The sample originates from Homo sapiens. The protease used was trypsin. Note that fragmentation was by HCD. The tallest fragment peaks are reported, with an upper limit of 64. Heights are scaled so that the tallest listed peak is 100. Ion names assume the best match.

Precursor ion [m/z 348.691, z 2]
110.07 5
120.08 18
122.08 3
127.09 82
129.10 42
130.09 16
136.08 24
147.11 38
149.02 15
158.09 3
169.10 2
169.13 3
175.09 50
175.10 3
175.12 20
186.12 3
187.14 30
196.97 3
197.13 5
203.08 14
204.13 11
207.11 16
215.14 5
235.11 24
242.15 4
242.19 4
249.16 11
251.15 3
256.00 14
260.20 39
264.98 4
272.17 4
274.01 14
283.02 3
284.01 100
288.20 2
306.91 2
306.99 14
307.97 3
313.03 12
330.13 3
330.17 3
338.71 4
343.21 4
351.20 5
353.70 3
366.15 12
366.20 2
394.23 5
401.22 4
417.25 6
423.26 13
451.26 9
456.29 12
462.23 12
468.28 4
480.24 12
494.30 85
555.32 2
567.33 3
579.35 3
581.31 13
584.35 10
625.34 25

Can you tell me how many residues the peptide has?
The peptide has 6 residues.

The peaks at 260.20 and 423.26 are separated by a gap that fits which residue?
Peak-to-peak difference 163.06; matches tyrosine (Y), residue mass 163.06.

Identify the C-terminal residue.
K, that is, lysine.

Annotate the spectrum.
147.11,y1 +K
260.20,y2 +L
423.26,y3 +Y
494.30,y4 +A
625.34,y5 +M
203.08,b2 +AM
129.10,y1-H2O
130.09,y1-NH3
242.19,y2-H2O
175.09,a2
366.15,internal MAY
136.08,immonium Y

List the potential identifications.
{"AMAYLK": "almost certain, 99%"}

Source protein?
RNA polymerase II-associated protein 3 (RPAP3, Q9H6T3), residues 323 to 328.

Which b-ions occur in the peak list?
b2.